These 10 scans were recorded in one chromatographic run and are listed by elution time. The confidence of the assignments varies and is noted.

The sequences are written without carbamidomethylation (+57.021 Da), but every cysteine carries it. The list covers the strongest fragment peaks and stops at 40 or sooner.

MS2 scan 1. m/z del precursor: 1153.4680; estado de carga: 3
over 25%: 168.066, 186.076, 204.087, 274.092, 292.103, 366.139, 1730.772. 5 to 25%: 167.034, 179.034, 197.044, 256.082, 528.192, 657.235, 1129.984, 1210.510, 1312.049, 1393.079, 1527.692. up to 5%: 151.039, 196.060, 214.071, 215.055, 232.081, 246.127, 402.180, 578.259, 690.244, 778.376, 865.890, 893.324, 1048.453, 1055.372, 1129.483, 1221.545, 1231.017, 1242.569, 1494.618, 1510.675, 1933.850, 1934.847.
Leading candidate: CIQANYSLMENGK with an N-glycan of about 1931 Da, composition not settled [highly likely, 90%]
Ions assigned:
m/z 168.066: ox HexNAc-2H2O
m/z 186.076: ox HexNAc-H2O
m/z 204.087: ox HexNAc
m/z 246.127: a2
m/z 366.139: ox HexHexNAc
m/z 402.180: b3
m/z 528.192: ox Hex2HexNAc
m/z 578.259: y5
m/z 778.376: y7
m/z 865.890: Y1 2+
m/z 1048.453: Y3 2+
m/z 1129.483: Y4 2+
m/z 1129.984: Y4 2+ iso1
m/z 1210.510: b10
m/z 1527.692: Y0
m/z 1730.772: Y1
m/z 1933.850: Y2
m/z 1934.847: Y2 iso1

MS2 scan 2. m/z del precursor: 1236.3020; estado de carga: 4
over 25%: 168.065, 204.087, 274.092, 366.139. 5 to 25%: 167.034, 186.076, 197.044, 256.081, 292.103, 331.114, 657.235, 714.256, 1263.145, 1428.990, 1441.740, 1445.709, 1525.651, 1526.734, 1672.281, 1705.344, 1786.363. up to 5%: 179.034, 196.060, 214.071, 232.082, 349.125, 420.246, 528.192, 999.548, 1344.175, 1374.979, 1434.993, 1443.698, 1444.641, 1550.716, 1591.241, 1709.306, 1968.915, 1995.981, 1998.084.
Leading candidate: no reliable match

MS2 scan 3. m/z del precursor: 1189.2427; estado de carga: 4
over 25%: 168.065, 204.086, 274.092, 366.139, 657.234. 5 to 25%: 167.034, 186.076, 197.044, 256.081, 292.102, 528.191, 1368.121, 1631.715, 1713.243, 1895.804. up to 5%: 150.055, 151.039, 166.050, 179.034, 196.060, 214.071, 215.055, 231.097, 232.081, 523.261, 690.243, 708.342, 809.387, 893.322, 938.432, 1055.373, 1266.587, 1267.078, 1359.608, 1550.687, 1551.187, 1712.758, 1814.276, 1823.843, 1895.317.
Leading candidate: TELFSSSCPGGIMLNETGQGYQR plus an N-glycan near 2222 Da; its composition is open [highly likely, 90%]
Ions assigned:
m/z 168.065: ox HexNAc-2H2O
m/z 186.076: ox HexNAc-H2O
m/z 204.086: ox HexNAc
m/z 231.097: b2
m/z 274.092: ox NeuAc-H2O
m/z 292.102: ox NeuAc
m/z 366.139: ox HexHexNAc
m/z 523.261: y4
m/z 528.191: ox Hex2HexNAc
m/z 657.234: ox HexHexNAcNeuAc
m/z 708.342: y6
m/z 809.387: y7
m/z 938.432: y8
m/z 1266.587: Y0 2+
m/z 1267.078: Y0 2+ iso1
m/z 1368.121: Y1 2+
m/z 1550.687: Y3 2+
m/z 1551.187: Y3 2+ iso1
m/z 1631.715: Y4 2+

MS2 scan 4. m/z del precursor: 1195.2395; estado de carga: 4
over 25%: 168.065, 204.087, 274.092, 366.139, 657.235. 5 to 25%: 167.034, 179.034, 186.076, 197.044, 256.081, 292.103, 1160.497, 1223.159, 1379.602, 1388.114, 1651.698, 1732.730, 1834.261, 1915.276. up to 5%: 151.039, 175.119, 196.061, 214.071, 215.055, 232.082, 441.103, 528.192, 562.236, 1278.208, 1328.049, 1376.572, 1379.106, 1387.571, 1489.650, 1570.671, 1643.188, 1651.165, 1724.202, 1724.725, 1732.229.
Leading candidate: not identified

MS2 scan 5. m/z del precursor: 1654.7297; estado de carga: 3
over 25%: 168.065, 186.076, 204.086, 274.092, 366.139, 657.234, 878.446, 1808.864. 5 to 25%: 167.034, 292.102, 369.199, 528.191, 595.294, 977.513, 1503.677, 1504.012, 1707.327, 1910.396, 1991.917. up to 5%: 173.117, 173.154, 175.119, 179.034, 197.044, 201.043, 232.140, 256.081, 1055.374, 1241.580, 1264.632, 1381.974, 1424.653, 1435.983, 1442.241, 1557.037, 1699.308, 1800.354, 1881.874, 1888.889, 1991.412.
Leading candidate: SLGNVNFTVSAEALESQELCGTEVPSVPEHGR plus an N-glycan near 1549 Da; its composition is open [highly likely, 90%]
Ions assigned:
m/z 168.065: ox HexNAc-2H2O
m/z 175.119: y1
m/z 186.076: ox HexNAc-H2O
m/z 204.086: ox HexNAc
m/z 232.140: y2
m/z 274.092: ox NeuAc-H2O
m/z 292.102: ox NeuAc
m/z 366.139: ox HexHexNAc
m/z 369.199: y3
m/z 528.191: ox Hex2HexNAc
m/z 595.294: y5
m/z 657.234: ox HexHexNAcNeuAc
m/z 878.446: y8
m/z 977.513: y9
m/z 1241.580: y23 2+
m/z 1264.632: y12
m/z 1381.974: Y4 3+
m/z 1424.653: y13
m/z 1435.983: Y5 3+
m/z 1707.327: Y0 2+
m/z 1808.864: Y1 2+
m/z 1881.874: y17
m/z 1910.396: Y2 2+
m/z 1991.412: Y3 2+
m/z 1991.917: Y3 2+ iso1

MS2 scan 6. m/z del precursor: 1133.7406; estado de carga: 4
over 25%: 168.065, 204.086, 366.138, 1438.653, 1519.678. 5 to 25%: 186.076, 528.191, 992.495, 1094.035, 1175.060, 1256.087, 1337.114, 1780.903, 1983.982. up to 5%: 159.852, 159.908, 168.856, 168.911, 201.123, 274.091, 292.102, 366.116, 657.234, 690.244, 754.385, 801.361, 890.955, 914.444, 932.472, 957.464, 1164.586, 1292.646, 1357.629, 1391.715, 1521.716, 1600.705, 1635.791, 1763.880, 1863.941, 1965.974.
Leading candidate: DLQSLEDILHQVENK carrying about 2750 Da of N-glycan of unsettled composition, taking the precursor as the M+1 isotope peak [highly likely, 90%]
Ions assigned:
m/z 168.065: ox HexNAc-2H2O
m/z 186.076: ox HexNAc-H2O
m/z 201.123: a2
m/z 204.086: ox HexNAc
m/z 366.138: ox HexHexNAc
m/z 528.191: ox Hex2HexNAc
m/z 754.385: y6
m/z 801.361: b7
m/z 890.955: Y0 2+
m/z 914.444: b8
m/z 992.495: Y1 2+
m/z 1094.035: Y2 2+
m/z 1164.586: b10
m/z 1175.060: Y3 2+
m/z 1256.087: Y4 2+
m/z 1292.646: b11
m/z 1337.114: Y5 2+
m/z 1391.715: b12
m/z 1780.903: Y0
m/z 1983.982: Y1

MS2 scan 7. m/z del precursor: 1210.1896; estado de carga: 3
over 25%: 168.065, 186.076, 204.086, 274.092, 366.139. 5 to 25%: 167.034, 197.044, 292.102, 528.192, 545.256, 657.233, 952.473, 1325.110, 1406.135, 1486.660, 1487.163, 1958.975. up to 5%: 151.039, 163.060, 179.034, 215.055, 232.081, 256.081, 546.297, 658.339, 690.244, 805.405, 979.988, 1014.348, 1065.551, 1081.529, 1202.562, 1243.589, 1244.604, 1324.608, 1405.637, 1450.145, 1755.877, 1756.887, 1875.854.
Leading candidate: YLGN(HexNAc3Hex6NeuAc1)ATAIFFLPDEGK [highly likely, 90%]
Bonds covered: 5 of 15
Ions assigned:
m/z 168.065: ox HexNAc-2H2O
m/z 186.076: ox HexNAc-H2O
m/z 204.086: ox HexNAc
m/z 274.092: ox NeuAc-H2O
m/z 292.102: ox NeuAc
m/z 366.139: ox HexHexNAc
m/z 528.192: ox Hex2HexNAc
m/z 545.256: y5
m/z 657.233: ox HexHexNAcNeuAc
m/z 658.339: y6
m/z 805.405: y7
m/z 952.473: y8
m/z 979.988: Y1 2+
m/z 1065.551: y9
m/z 1081.529: b10-NH3
m/z 1243.589: Y4 2+
m/z 1324.608: Y5 2+
m/z 1325.110: Y5 2+ iso1
m/z 1755.877: Y0
m/z 1756.887: Y0 iso1
m/z 1958.975: Y1

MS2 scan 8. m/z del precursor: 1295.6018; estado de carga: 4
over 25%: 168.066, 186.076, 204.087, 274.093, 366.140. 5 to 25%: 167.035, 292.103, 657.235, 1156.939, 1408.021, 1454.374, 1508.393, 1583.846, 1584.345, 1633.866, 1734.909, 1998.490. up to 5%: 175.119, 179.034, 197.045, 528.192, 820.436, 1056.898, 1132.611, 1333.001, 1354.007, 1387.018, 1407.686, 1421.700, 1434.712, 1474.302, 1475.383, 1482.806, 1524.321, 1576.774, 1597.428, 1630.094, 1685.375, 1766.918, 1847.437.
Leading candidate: none found

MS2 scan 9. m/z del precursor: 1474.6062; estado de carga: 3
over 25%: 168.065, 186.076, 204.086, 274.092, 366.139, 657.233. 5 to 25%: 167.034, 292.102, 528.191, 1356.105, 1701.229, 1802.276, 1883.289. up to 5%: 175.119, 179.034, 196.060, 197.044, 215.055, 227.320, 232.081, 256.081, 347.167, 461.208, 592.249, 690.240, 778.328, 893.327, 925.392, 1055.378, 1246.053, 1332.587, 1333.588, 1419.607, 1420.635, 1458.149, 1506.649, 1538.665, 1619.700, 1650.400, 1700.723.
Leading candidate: QLEEFLNQSSPFYFWMNGDR, glycosylated (about 1914 Da of glycan, composition uncertain) [highly likely, 90%]
Ions assigned:
m/z 168.065: ox HexNAc-2H2O
m/z 175.119: y1
m/z 186.076: ox HexNAc-H2O
m/z 204.086: ox HexNAc
m/z 274.092: ox NeuAc-H2O
m/z 292.102: ox NeuAc
m/z 347.167: y3
m/z 366.139: ox HexHexNAc
m/z 461.208: y4
m/z 528.191: ox Hex2HexNAc
m/z 592.249: y5
m/z 657.233: ox HexHexNAcNeuAc
m/z 778.328: y6
m/z 925.392: y7
m/z 1332.587: y10
m/z 1333.588: y10 iso1
m/z 1356.105: Y1 2+
m/z 1419.607: y11
m/z 1506.649: y12
m/z 1538.665: Y3 2+
m/z 1619.700: Y4 2+
m/z 1700.723: Y5 2+
m/z 1701.229: Y5 2+ iso1

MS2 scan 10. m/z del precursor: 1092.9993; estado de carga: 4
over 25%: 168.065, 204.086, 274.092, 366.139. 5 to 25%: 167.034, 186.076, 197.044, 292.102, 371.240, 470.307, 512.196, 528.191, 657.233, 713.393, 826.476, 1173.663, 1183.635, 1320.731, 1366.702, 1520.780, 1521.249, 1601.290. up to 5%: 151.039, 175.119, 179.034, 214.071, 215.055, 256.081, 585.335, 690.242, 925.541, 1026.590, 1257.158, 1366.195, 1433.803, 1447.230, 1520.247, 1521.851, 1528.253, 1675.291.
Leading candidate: VSNQTLSLFFTVLQDVPVR plus an N-glycan near 2206 Da; its composition is open [highly likely, 90%]
Ions assigned:
m/z 168.065: ox HexNAc-2H2O
m/z 175.119: y1
m/z 186.076: ox HexNAc-H2O
m/z 204.086: ox HexNAc
m/z 274.092: ox NeuAc-H2O
m/z 292.102: ox NeuAc
m/z 366.139: ox HexHexNAc
m/z 371.240: y3
m/z 470.307: y4
m/z 512.196: ox HexHexNAcFuc
m/z 528.191: ox Hex2HexNAc
m/z 585.335: y5
m/z 657.233: ox HexHexNAcNeuAc
m/z 713.393: y6
m/z 826.476: y7
m/z 925.541: y8
m/z 1026.590: y9
m/z 1173.663: y10
m/z 1183.635: Y1 2+
m/z 1320.731: y11
m/z 1366.195: Y3 2+
m/z 1366.702: Y3 2+ iso1
m/z 1433.803: y12
m/z 1447.230: Y4 2+
m/z 1528.253: Y5 2+

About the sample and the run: Sample conditions: material: plasma. The peptides come from proteins digested with trypsin. The data were collected using HCD fragmentation.